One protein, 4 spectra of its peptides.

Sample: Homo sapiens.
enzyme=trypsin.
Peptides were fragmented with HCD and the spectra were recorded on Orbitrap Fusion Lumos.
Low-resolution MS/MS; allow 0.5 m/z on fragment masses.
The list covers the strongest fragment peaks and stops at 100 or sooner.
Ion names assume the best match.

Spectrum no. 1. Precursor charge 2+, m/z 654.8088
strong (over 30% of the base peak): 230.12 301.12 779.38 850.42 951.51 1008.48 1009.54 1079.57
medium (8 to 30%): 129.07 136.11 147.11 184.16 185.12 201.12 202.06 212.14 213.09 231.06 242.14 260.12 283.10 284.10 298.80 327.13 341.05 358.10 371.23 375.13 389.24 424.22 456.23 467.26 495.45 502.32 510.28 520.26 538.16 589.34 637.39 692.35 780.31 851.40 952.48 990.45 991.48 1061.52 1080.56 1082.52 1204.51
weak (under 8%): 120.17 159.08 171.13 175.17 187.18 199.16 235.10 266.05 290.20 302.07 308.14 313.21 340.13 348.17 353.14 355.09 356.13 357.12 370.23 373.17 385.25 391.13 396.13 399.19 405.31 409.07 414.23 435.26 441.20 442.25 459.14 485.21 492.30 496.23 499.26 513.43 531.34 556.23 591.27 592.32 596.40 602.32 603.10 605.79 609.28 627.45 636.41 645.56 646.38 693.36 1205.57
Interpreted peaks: y1-H2O = 129.07 | y1 = 147.11 | a2 = 202.06 | b2-H2O = 212.14 | b2-NH3 = 213.09 | b2 = 230.12 | y2-H2O = 242.14 | y2 = 260.12 | b3-H2O = 283.10 | b3-NH3 = 284.10 | b3 = 301.12 | b4-H2O = 340.13 | b4-NH3 = 341.05 | b4 = 358.10 | y3-H2O = 371.23 | y3 = 389.24 | b5-H2O = 441.20 | b5 = 459.14 | y4-NH3 = 485.21 | y4 = 502.32 | y5 = 589.34 | y6 = 692.35 | y6 M+1 = 693.36 | y7 = 779.38 | y7 M+1 = 780.31 | y8 = 850.42 | y8 M+1 = 851.40 | y9 = 951.51 | y9 M+1 = 952.48 | y10-H2O = 990.45 | y10 = 1008.48 | y10 M+1 = 1009.54 | y11-H2O = 1061.52 | y11 = 1079.57 | y11 M+1 = 1080.56
Proposed peptide: NDAGTASCSIELK
Chance of being right: 0.99
Other candidates: -

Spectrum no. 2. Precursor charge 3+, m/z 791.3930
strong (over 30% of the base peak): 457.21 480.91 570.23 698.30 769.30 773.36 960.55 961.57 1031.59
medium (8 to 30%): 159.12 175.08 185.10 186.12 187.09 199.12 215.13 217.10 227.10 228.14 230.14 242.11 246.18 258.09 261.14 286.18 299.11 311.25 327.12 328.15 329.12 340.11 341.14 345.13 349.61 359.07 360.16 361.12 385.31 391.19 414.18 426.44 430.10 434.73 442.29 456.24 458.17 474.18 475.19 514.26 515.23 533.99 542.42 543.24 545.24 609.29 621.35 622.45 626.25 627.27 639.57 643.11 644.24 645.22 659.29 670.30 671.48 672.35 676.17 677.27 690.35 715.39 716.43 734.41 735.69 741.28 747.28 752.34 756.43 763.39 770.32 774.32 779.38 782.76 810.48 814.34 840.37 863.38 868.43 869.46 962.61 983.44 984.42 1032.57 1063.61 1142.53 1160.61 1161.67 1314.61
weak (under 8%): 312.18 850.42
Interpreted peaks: b2 = 199.12 | y2 = 246.18 | b3 = 328.15 | y3 = 361.12 | y4-H2O = 456.24 | b4 = 457.21 | b4 M+1 = 458.17 | y4 = 474.18 | y8(2+) = 480.91 | b5 = 570.23 | y5 = 621.35 | y5 M+1 = 622.45 | a6 = 670.30 | b6 = 698.30 | y6 = 734.41 | b7-NH3 = 752.34 | b7 = 769.30 | b7 M+1 = 770.32 | b8-H2O = 850.42 | y7 = 863.38 | b8 = 868.43 | b8 M+1 = 869.46 | y8 = 960.55 | y8 M+1 = 961.57 | b9 = 983.44 | b9 M+1 = 984.42 | y9 = 1031.59 | y9 M+1 = 1032.57 | y10 = 1160.61 | y10 M+1 = 1161.67
Proposed peptide: PTEEIQAVDTQEAPEIFLDVK
Chance of being right: 0.90
Other candidates: -

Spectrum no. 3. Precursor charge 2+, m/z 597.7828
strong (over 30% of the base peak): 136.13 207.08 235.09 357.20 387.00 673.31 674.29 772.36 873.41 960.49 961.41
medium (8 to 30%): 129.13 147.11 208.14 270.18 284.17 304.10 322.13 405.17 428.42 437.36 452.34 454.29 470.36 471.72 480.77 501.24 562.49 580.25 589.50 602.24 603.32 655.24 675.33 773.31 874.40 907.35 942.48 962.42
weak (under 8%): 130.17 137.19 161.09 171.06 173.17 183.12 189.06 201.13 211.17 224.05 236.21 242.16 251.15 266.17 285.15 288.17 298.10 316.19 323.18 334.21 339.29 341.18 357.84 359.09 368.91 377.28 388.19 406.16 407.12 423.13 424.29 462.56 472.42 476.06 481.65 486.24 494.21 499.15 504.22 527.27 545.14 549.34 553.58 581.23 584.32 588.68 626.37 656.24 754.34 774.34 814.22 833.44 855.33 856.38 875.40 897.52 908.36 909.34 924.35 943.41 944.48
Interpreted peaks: y1-H2O = 129.13 | imm. Y = 136.13 | y1 = 147.11 | a2 = 207.08 | b2 = 235.09 | y2-H2O = 266.17 | y2 = 284.17 | b3-H2O = 304.10 | b3 = 322.13 | y7(2+) or y3 = 387.00 | b4-H2O = 405.17 | b4 = 423.13 | y8(2+) = 437.36 | y9-H2O(2+) = 471.72 | y9(2+) = 480.77 | a5 = 494.21 | y4 = 501.24 | b5-H2O = 504.22 | y10(2+) = 562.49 | y5-H2O = 584.32 | y5 = 602.24 | y5 M+1 = 603.32 | y6-H2O = 655.24 | y6 = 673.31 | y6 M+1 = 674.29 | y7-H2O = 754.34 | y7 = 772.36 | y7 M+1 = 773.31 | y8 = 873.41 | y8 M+1 = 874.40 | y9-H2O = 942.48 | y9 = 960.49 | y9 M+1 = 961.41
Proposed peptide: AYSTVATNCHK
Chance of being right: 0.99
Other candidates: -

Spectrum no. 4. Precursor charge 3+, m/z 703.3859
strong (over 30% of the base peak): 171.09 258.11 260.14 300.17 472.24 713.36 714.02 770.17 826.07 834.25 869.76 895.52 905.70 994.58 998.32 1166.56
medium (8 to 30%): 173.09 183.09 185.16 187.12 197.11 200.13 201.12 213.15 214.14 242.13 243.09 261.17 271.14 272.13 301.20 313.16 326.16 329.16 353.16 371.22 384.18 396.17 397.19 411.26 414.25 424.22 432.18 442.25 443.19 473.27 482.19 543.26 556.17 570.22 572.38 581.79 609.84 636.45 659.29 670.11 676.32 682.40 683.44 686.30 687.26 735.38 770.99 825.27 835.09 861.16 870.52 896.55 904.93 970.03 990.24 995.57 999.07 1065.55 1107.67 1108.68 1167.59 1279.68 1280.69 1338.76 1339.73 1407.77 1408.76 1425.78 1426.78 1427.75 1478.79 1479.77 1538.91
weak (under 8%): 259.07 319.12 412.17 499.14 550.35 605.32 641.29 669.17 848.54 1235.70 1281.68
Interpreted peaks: b2 = 171.09 | y2-H2O = 242.13 | y2 = 260.14 | a3 = 272.13 | b3 = 300.17 | b4-H2O = 353.16 | b4 = 371.22 | a5 = 414.25 | b5-H2O = 424.22 | b5 = 442.25 | y4 = 472.24 | y4 M+1 = 473.27 | b6 = 570.22 | y12(2+) = 670.11 | y6 = 682.40 | y13(2+) = 713.36 | b14(2+) = 714.02 | y14(2+) = 770.17 | y15(2+) = 834.25 | y16(2+) = 869.76 | y8 = 895.52 | y17(2+) = 904.93 | y9 = 994.58 | y9 M+1 = 995.57 | y19(2+) = 998.32 | y10 = 1107.67 | y10 M+1 = 1108.68 | y11 = 1235.70 | y12 = 1338.76 | y12 M+1 = 1339.73 | y13-H2O = 1407.77 | y13-H2O M+1 = 1408.76 | y13 = 1425.78 | b14 = 1426.78 | b14 M+1 = 1427.75 | y14 = 1538.91
Proposed peptide: LGEAAQLSCQIVGRPLPDIK
Chance of being right: 0.99
Other candidates: -

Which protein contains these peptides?
Titin (TTN, Q8WZ42).